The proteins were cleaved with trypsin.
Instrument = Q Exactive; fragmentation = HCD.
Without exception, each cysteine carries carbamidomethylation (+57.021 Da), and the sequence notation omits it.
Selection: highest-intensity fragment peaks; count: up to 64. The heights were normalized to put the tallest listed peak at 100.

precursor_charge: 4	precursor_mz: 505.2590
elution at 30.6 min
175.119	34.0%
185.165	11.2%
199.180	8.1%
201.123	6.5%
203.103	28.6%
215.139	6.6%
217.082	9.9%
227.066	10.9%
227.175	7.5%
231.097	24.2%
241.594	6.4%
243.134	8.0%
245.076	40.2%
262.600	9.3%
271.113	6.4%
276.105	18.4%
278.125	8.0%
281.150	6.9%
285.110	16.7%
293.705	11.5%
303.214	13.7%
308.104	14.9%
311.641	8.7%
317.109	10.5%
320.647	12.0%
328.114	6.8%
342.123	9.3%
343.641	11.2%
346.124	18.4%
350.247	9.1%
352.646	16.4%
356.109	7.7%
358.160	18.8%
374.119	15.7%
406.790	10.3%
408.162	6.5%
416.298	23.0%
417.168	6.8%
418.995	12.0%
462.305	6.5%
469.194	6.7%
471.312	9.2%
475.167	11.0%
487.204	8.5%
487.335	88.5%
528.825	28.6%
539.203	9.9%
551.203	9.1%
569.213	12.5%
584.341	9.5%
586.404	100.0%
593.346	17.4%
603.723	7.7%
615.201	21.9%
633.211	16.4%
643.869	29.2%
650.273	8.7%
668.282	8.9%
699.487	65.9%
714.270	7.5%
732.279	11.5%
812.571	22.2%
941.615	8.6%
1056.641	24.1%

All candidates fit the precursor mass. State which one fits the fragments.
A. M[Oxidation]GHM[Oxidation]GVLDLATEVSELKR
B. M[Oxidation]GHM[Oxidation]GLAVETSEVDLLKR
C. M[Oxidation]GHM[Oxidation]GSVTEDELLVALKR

Answer: C
Matching the b and y ions to the spectrum gives 4 for A, 4 for B and 23 for C.

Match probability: 99%
Matched peaks: 586.404 (y5), 487.335 (y4), 699.487 (y6), 245.076 (int. ED), 175.119 (y1), 643.869 (y11 2+), 528.825 (y9 2+), 203.103 (int. TE-CO), 231.097 (int. TE), 1056.641 (y9), 416.298 (y3), 812.571 (y7), 615.201 (b6-H2O), 358.160 (int. DEL), 346.124 (int. TED), 593.346 (y10 2+), 633.211 (b6), 374.119 (int. EDE), 308.104 (b6-H2O 2+), 303.214 (y2), 569.213 (b6-CH4SO), 732.279 (b7), 293.705 (y5 2+), 475.167 (int. TEDE), 227.066 (int. ED-H2O), 317.109 (b6 2+), 406.790 (y7 2+), 217.082 (int. ED-CO), 539.203 (b10 2+), 584.341 (y10-H2O 2+), 342.123 (b3), 471.312 (y8 2+), 350.247 (y6 2+), 668.282 (b7-CH4SO), 941.615 (y8), 487.204 (int. EDEL), 199.180 (int. LL-CO), 278.125 (b3-CH4SO), 243.134 (int. EL), 356.109 (int. EDE-H2O), 603.723 (b11 2+), 227.175 (int. LL), 714.270 (b7-H2O), 417.168 (b8 2+), 328.114 (int. TED-H2O), 215.139 (int. EL-CO), 462.305 (y8-H2O 2+), 201.123 (int. VT), 408.162 (b8-H2O 2+)